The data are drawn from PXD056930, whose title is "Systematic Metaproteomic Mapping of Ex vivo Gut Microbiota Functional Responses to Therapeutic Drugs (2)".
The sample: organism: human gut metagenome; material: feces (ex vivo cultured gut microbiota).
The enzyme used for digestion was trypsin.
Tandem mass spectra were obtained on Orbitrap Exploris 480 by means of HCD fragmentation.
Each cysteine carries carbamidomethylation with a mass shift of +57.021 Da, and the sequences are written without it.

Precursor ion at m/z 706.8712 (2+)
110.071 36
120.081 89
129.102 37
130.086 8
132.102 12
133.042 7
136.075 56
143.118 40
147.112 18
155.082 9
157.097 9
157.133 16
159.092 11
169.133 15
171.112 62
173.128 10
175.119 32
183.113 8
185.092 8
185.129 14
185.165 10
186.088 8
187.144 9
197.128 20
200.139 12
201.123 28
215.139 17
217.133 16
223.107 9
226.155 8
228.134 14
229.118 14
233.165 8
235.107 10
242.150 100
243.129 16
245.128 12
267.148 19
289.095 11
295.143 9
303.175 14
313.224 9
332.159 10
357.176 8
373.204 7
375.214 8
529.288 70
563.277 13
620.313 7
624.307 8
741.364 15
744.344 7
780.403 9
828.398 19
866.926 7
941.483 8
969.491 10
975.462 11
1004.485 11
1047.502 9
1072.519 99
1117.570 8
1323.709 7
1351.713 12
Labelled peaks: 175.119 y1 +R | 529.288 y4 +PAW | 741.364 y6 +PD | 828.398 y7 +S | 975.462 y8 +F | 1072.519 y9 +P | 171.112 b2 +AV | 242.150 b3 +A | 143.118 a2 | 157.097 int(SP-CO) | 169.133 int(VP-CO) | 185.092 int(SP) | 197.128 int(VP) | 217.133 int(PF-CO) | 235.107 int(FS) | 245.128 int(PF) | 332.159 int(PFS) | 120.081 imm. F | 159.092 imm. W
Interpretation: AVAVPFSPDPAWR (99%)
Mods: none; Chemical formula: C67H97N17O17; Explained intensity: 53%